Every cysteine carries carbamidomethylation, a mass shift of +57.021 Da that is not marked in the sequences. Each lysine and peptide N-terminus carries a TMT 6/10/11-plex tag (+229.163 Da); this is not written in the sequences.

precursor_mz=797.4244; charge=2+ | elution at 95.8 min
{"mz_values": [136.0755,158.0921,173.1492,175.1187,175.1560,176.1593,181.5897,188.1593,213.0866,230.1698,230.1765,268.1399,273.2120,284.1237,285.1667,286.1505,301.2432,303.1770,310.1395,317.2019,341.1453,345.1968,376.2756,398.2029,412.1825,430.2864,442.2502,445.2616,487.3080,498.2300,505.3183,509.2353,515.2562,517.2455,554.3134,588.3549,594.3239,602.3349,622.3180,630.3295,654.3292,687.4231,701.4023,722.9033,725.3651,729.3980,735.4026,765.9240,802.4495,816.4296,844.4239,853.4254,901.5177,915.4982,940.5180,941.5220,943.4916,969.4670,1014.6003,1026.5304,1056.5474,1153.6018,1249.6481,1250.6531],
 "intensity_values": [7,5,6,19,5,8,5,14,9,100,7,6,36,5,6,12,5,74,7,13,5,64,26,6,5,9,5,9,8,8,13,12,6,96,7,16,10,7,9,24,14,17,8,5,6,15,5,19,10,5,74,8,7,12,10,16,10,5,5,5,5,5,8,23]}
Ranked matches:
1. DPPDAQLLPDQR (firm, 99%)
Mass error: -1.2 ppm
Explained intensity: 41%
Backbone bonds with an ion: 8 of 11
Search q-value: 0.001
Species: Sus scrofa
Observed mass: 1592.834 Da
Assigned peaks:
y1-NH3: 158.09
y1: 175.12
whole tag: 230.17
internal PDA: 284.12
y2-H2O: 285.17
y2-NH3: 286.15
y2: 303.18
internal PPD: 310.14
a1: 317.20
internal PDQ: 341.15
b1: 345.20
internal PDAQ: 412.18
b2: 442.25
y4-NH3: 498.23
internal PPDAQ: 509.24
y4: 515.26
internal PPDAQL: 622.32
b4: 654.33
b5: 725.37
b6: 853.43
y8: 940.52
y11: 1249.65

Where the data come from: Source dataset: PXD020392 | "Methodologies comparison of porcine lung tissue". Sampled organism(s): Sus scrofa domesticus. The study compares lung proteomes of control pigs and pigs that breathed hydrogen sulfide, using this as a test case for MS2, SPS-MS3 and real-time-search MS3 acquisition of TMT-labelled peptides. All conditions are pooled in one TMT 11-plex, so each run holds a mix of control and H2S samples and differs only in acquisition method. Experimental condition: material: lung tissue; tmt mix: control and hydrogen sulfide inhalation lung samples; fraction: fraction 4. Cleaved with trypsin. Which instrument and fragmentation? Orbitrap Fusion Lumos and HCD.